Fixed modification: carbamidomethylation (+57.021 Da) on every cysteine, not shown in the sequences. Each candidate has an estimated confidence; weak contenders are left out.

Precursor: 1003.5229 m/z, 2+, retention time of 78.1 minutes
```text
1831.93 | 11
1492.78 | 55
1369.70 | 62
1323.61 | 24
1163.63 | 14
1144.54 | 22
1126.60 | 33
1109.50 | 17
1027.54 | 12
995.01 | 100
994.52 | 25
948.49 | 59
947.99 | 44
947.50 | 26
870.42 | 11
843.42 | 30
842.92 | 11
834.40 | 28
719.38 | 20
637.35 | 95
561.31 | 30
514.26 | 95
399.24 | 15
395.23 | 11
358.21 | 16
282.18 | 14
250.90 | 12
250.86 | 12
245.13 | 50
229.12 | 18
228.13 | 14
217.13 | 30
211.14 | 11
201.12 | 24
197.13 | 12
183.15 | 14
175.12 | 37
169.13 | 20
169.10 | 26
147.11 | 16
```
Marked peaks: 995.01: prec-NH3^2+, 514.26: b4, 637.35: y5, 1369.70: b12, 1492.78: y13, 175.12: y1, 1126.60: b10, 843.42: b7, 994.52: prec-H2O^2+, 201.12: int. LS, 229.12: int. DL, 399.24: b3, 228.13: int. VQ, 1163.63: y10, 1027.54: b9, 1831.93: b16
Top candidate: RLEDLSEAIVQDFAIMR
P(correct): 90%
Modified residues: none
Chemical formula: C87H144N24O28S
Bond coverage: 7 of 16
Organism: Psylliodes chrysocephalus

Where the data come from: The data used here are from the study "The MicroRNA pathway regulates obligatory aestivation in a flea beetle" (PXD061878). The sample derives from Psylliodes chrysocephalus. The sample: material: whole body, adult females (pool of 4). Proteins were digested with trypsin. Spectra from Q Exactive, fragmentation method HCD.